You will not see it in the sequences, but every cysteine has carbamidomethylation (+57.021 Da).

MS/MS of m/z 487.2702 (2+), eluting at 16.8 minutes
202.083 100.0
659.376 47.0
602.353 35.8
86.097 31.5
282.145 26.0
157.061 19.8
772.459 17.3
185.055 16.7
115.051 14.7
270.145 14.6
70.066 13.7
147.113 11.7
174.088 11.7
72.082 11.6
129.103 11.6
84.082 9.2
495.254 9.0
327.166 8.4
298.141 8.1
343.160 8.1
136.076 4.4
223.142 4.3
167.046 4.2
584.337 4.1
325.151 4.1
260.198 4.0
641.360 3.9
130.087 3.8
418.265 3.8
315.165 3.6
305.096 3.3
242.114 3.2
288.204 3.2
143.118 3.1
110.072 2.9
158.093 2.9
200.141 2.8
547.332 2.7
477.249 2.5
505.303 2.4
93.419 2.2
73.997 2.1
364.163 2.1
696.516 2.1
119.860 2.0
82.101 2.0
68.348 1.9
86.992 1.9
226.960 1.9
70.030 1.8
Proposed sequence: SNLGPSGTIK (very strong)
Monoisotopic mass: 972.5240 Da | Precursor error: +1.9 ppm | Share of listed intensity explained: 68% | Measured neutral mass: 972.526 Da | Residues the ladder does not order: S1-N2, G7-T8
Interpreted peaks:
  147.11 y1+
  260.20 y2+
  418.27 y4+
  505.30 y5+
  602.35 y6+
  659.38 y7+
  772.46 y8+
  202.08 b2+
  315.17 b3+
  129.10 y1-H2O+
  130.09 y1-NH3+
  584.34 y6-H2O+
  641.36 y7-H2O+
  185.06 b2-NH3+
  298.14 b3-NH3+
  174.09 a2+
  242.11 internal-GPS
  343.16 internal-PSGT
  70.07 Imm-P
  84.08 Imm-K-NH3
  86.10 Imm-L/I

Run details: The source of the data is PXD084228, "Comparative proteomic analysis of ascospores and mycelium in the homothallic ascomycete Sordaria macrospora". Material from Sordaria macrospora was analysed. The study compares the proteomes of wild-type Sordaria macrospora sexual spores (ascospores) and vegetative mycelium to understand spore stress resistance. Three biological replicates per stage were analysed by label-free quantitative LC-MS after gel fractionation of each sample. Experimental condition: genotype: wild type; medium: SWG medium. Proteolysis was carried out with trypsin. These are HCD spectra acquired on Q Exactive HF.